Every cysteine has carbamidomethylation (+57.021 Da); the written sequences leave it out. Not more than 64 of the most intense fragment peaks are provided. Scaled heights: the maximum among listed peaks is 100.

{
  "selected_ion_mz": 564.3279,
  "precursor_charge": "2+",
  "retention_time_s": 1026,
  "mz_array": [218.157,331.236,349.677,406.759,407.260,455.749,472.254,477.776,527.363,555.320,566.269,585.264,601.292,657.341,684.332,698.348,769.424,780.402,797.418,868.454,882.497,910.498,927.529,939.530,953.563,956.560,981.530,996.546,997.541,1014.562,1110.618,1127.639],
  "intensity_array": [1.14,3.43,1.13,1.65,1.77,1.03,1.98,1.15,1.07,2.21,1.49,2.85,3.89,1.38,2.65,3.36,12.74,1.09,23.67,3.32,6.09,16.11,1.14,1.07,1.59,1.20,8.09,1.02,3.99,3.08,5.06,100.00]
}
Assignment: ISDREPVLAK (confidence 99%)
Mods: none
Molecular formula: C49H86N14O16
Share of listed intensity explained: 86%
Cleavages seen: 9 of 9
From protein: Starch-binding associating with outer membrane (SAMN05444388_11435, A0A1M5UL23)
Location: 208-217
Taxon: Flavobacterium johnsoniae
Precursor neutral mass: 1126.641 Da
Order taken from the database: none
Identified fragments: 331.236 = y3 | 349.677 = b6^2 | 406.759 = y7^2 | 455.749 = b8^2 | 472.254 = b4 | 527.363 = y5 | 555.320 = p-H2O^2 | 601.292 = b5 | 698.348 = b6 | 769.424 = a7 | 780.402 = b7-NH3 | 797.418 = b7 | 910.498 = b8 | 927.529 = y8 | 981.530 = b9 | 996.546 = y9-H2O | 997.541 = y9-NH3 | 1014.562 = y9 | 1127.639 = p

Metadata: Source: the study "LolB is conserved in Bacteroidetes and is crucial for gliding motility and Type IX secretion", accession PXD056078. The sample material stems from Flavobacterium johnsoniae. Proteins were digested with trypsin. These spectra were measured on timsTOF Pro.